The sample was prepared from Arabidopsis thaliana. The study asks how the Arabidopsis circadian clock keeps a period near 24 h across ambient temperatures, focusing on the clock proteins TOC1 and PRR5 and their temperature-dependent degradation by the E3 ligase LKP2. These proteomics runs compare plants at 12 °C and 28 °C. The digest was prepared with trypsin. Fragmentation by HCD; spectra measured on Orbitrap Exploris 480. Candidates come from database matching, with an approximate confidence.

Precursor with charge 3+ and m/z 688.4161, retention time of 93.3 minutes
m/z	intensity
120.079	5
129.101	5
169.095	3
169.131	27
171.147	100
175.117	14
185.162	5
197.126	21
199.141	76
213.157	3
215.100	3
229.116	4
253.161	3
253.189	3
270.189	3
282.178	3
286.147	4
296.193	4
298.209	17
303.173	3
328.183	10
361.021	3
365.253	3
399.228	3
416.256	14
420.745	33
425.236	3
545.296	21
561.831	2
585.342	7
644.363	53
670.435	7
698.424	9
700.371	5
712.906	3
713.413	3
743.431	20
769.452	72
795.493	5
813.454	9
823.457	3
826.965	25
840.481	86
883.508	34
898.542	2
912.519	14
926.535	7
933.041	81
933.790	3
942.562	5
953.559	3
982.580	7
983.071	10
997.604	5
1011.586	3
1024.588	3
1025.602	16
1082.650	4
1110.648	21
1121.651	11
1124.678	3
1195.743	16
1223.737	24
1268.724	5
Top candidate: VVVLDIRFPALPVVELQR
Assignment confidence: 0.99
Runners-up: none
Elemental formula: C97H163N25O24
Mass error: -1.8 ppm
Matched intensity: 87%
Bonds covered: 16 of 17
Order not shown by the fragments: P9-A10
Ion assignments: {"y1": 175.117, "y2": 303.173, "y3": 416.256, "y4": 545.296, "y5": 644.363, "y6": 743.431, "y7": 840.481, "y7(2+)": 420.745, "y8": 953.559, "y10": 1121.651, "y11": 1268.724, "y12(2+)": 712.906, "y13(2+)": 769.452, "y14(2+)": 826.965, "y15(2+)": 883.508, "y16(2+)": 933.041, "y17(2+)": 982.580, "b2": 199.141, "b3": 298.209, "b7": 795.493, "b8": 942.562, "b10": 1110.648, "b11": 1223.737, "y2-NH3": 286.147, "y3-NH3": 399.228, "y7-NH3": 823.457, "a2": 171.147, "a10": 1082.650, "a11": 1195.743, "int(PA)": 169.095, "int(PV-CO)": 169.131, "int(VL-CO)": 185.162, "int(PV)": 197.126, "int(VL)": 213.157, "int(LD)": 229.116, "int(IR)": 270.189, "int(PAL)": 282.178, "int(PVV)": 296.193, "int(VLD)": 328.183, "int(PVVE)": 425.236, "immonium F": 120.079, "y12(2+) iso1": 713.413}